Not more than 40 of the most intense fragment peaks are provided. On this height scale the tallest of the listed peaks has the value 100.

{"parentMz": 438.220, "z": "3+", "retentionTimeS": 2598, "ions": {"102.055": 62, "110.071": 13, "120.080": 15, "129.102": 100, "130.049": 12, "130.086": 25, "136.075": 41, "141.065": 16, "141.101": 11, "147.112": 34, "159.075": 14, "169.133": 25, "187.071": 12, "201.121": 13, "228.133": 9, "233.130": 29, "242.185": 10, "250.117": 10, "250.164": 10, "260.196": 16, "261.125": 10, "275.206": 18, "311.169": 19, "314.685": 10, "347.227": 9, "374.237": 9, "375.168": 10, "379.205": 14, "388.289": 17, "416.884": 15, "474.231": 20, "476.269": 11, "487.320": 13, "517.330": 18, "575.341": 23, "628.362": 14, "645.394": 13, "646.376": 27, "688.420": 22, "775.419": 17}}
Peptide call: M[Oxidation]INYEEELKK 0.99
Monoisotopic mass: 1311.6381 Da
Backbone bonds with an ion: 8 of 9
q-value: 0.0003
Taxon: Blautia producta
Precursor neutral mass: 1311.638 Da
Residues whose order the peaks leave open: M1-I2
Peak identities: 147.112 -> y1 | 275.206 -> y2 | 388.289 -> y3 | 517.330 -> y4 | 646.376 -> y5 | 775.419 -> y6 | 261.125 -> b2 | 375.168 -> b3 | 129.102 -> y1-H2O | 130.086 -> y1-NH3 | 250.164 -> y4-H2O 2+ | 628.362 -> y5-H2O | 314.685 -> y5-H2O 2+ | 379.205 -> y6-H2O 2+ | 311.169 -> b3-CH4SO | 474.231 -> b4-CH4SO | 233.130 -> a2 | 416.884 -> precursor-CH4SO 3+ | 102.055 -> E immonium | 136.075 -> Y immonium

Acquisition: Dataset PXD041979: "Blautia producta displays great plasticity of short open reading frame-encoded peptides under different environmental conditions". The sample under study is from Blautia producta ATCC 27340 = DSM 2950. The sample: strain: DSM 2950; genome: CP039126; material: cells; time: exponential phase; medium: YCFA; extract: low-molecular-weight fraction, basic depletion (ACN/TEAB). Enzyme used for proteolysis: trypsin. Precursors were fragmented using HCD.